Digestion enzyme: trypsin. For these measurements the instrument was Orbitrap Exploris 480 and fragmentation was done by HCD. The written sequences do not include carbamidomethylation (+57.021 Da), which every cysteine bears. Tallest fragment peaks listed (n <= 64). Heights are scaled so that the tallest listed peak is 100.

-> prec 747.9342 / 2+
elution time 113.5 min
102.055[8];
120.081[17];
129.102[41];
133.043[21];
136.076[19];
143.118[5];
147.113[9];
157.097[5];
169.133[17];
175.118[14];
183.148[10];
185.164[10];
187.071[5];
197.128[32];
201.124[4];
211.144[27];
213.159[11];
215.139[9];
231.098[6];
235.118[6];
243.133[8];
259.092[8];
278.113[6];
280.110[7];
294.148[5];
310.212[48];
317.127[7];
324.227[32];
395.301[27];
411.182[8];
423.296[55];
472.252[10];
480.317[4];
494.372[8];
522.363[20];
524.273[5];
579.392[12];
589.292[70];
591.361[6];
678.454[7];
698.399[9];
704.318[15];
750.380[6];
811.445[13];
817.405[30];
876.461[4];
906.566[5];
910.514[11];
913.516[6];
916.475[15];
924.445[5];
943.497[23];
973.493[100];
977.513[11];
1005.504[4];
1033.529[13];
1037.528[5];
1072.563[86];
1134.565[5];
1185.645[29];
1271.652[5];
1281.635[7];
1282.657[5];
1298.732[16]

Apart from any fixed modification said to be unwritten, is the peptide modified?
None to report.

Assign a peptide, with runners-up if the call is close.
VPLIVGVIDPTTDR
Estimated probability: 0.99
Also possible: nothing close

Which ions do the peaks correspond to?
175.118 y1+, 589.292 y5+, 704.318 y6+, 817.405 y7+, 916.475 y8+, 973.493 y9+, 1072.563 y10+, 1185.645 y11+, 1298.732 y12+, 698.399 y13++, 197.128 b2+, 310.212 b3+, 423.296 b4+, 522.363 b5+, 579.392 b6+, 678.454 b7+, 906.566 b9+, 169.133 a2+, 395.301 a4+, 494.372 a5+, 129.102 internal VG-CO, 157.097 internal VG, 183.148 internal PL-CO, 185.164 internal IV-CO, 211.144 internal PL, 213.159 internal IV, 324.227 internal PLI, 480.317 internal PLIVG

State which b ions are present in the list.
b2, b3, b4, b5, b6, b7 and b9.

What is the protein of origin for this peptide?
Dihydropicolinate synthase family protein (pRL120328, Q1M4D2, Rhizobium johnstonii), residues 73 to 86; number of other genes with the same peptide: 16.